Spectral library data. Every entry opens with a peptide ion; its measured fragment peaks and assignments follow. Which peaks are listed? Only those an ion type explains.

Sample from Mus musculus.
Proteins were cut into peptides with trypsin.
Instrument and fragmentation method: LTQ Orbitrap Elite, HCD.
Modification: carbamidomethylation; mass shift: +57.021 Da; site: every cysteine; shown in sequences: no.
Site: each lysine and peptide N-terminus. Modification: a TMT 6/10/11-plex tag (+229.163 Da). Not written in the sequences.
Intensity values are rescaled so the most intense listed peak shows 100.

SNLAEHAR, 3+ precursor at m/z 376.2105
102.055/11 "Imm-E"
110.071/47 "Imm-H"
158.092/7 "y1-17"
175.119/34 "y1"
181.109/4 "int. HA-28"
192.111/15 "y3^2"
209.102/9 "int. HA"
229.129/7 "y2-17"
230.170/41 "whole tag"
246.157/27 "y2"
249.099/13 "int. EH-18"
267.108/10 "int. EH"
289.207/9 "a1"
317.203/35 "b1"
366.189/10 "y3-17"
383.214/25 "y3"
403.250/29 "a2"
413.234/7 "b2-18"
431.246/100 "b2"
494.250/6 "y4-18"
512.255/23 "y4"
516.334/24 "a3"
544.329/19 "b3"
565.288/4 "y5-18"
583.294/22 "y5"
615.370/8 "b4"
Chance of being right: 0.99

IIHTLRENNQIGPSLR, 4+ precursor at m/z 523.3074
101.071/18 "Imm-Q"
110.071/71 "Imm-H"
112.087/6 "Imm-R-17"
155.082/12 "int. GP"
158.093/9 "y1-17"
175.119/38 "y1"
185.092/5 "int. PS"
224.103/5 "int. GPS-18"
230.171/52 "whole tag"
236.648/12 "y4^2"
242.114/15 "int. GPS"
271.177/8 "y2-17"
288.204/6 "y2"
297.203/10 "b3^2"
315.260/18 "a1"
343.255/46 "b1"
347.727/5 "b4^2"
375.235/21 "y3"
428.345/6 "a2"
440.927/10 "b9^3"
455.263/7 "y4-17"
456.339/49 "b2"
472.289/33 "y4"
473.807/4 "b6-17^2"
512.284/16 "y5-17"
529.310/100 "y5"
593.400/7 "b3"
603.862/20 "b8^2"
642.396/19 "y6"
651.879/5 "b9-18^2"
652.374/11 "b9-17^2"
660.884/34 "b9^2"
716.400/6 "b10-17^2"
724.915/9 "b10^2"
749.413/5 "y13^2"
Chance of being right: 0.99

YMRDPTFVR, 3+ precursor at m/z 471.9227
104.053/18 "Imm-M"
112.087/24 "Imm-R-17"
120.081/53 "Imm-F"
136.076/41 "Imm-Y"
158.093/21 "y1-17"
171.113/9 "int. PT-28"
175.119/100 "y1"
181.097/11 "int. PT-18"
199.108/10 "int. PT"
219.149/11 "int. FV-28"
221.129/7 "int. TF-28"
230.171/65 "whole tag"
247.144/7 "int. FV"
249.124/8 "int. TF"
257.161/17 "y2-17"
274.187/12 "y2"
328.167/10 "int. PTF-18"
340.692/15 "b3^2"
346.177/9 "int. PTF"
365.239/15 "a1"
393.234/41 "b1"
398.205/49 "b4^2"
403.178/6 "int. MRD"
404.231/9 "y3-17"
421.256/25 "y3"
488.250/6 "b6-18^2"
496.281/6 "a2"
497.256/14 "b6^2"
511.265/6 "y8^2"
522.304/27 "y4"
524.275/27 "b2"
601.347/10 "y5-18"
619.357/95 "y5"
663.352/10 "b3-17"
734.386/9 "y6"
778.376/25 "b4-17"
873.459/8 "y7-17"
1004.493/9 "y8-17"
Chance of being right: 0.99